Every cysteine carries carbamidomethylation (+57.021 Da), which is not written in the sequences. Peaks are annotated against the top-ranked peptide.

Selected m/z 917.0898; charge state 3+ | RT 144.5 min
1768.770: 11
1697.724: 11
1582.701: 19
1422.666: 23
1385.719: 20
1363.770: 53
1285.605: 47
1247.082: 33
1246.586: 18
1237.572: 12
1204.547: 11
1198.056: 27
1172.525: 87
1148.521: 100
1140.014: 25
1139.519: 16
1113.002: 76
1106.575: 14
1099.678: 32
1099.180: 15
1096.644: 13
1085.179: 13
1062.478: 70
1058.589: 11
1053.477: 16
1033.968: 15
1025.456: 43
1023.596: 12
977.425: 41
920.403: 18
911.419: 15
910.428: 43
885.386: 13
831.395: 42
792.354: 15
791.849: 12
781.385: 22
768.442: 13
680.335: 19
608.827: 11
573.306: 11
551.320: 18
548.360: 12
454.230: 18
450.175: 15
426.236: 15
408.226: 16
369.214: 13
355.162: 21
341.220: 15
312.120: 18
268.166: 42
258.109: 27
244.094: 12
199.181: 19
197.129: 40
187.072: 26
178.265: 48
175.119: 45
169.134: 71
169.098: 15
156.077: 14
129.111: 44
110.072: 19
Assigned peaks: y1 175.119, y6 680.335, y7 781.385, y8 910.428, y9 1025.456, y10 1172.525, y11 1285.605, y12 1422.666, y13 1582.701, y13^2 791.849, y14 1697.724, y15 1768.770, y17^2 977.425, y18^2 1033.968, y19^2 1062.478, y20^2 1113.002, y21^2 1148.521, y22^2 1198.056, y23^2 1246.586, y23^3 831.395, b2 187.072, b3 258.109, b4 355.162, b5 454.230, y19-18^2 1053.477, y21-18^2 1139.519, y21-17^2 1140.014, y23-18^2 1237.572, a5 426.236, prec-17^3 911.419, int(AP) 169.098, int(PV-28) 169.134, int(PV) 197.129, int(APV) 268.166, int(PVAT) 369.214, imm(H) 110.072, y13^2 isotope 792.354, y23^2 isotope 1247.082
Peptide matches:
#1 ADAPVATGINAADCHLFDETGTAFER	99%
Modified residues: only the fixed ones
Bonds covered: 19 of 25
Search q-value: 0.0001
From protein: Probable sugar uptake ABC transporter, ATP-binding protein (RHE_PE00371, Q2K110)
Taxon: Rhizobium etli
Neutral mass: 2748.248 Da
Residues whose order the peaks leave open: A1-D2, N10-A11, G21-E25

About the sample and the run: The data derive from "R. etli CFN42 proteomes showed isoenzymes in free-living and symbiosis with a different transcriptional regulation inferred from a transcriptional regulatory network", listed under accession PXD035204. Sample source (organism): Rhizobium etli CFN 42. Experimental condition: strain: CFN42; material: free-living cells; setting: free-living culture; time: 6 h growth; medium: minimal medium with ammonium chloride and succinate. Digestion of the proteins employed trypsin. Data were collected with HCD fragmentation on LTQ.